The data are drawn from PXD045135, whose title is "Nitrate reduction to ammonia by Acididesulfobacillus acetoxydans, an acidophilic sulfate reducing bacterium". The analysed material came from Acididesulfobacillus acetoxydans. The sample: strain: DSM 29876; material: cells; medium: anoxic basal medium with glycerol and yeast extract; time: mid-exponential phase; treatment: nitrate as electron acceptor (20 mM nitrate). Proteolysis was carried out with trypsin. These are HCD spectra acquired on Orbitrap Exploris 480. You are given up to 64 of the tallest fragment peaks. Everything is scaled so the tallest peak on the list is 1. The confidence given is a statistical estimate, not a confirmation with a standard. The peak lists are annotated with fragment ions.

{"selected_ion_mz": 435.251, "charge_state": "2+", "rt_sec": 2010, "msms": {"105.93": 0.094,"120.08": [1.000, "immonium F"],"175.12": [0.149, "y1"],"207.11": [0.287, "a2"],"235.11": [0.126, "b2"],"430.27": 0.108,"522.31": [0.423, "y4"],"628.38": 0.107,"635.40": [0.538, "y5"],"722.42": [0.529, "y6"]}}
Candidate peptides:
1) FSLSFLR (confidence 0.99)
PTMs: none
Calculated monoisotopic mass: 868.4807 Da
Matched intensity: 91%
Bond coverage: 4 of 6
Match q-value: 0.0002
Source protein: Elongation factor G (DEACI_2069, A0A8S0VWZ4)
Measured neutral mass: 868.487 Da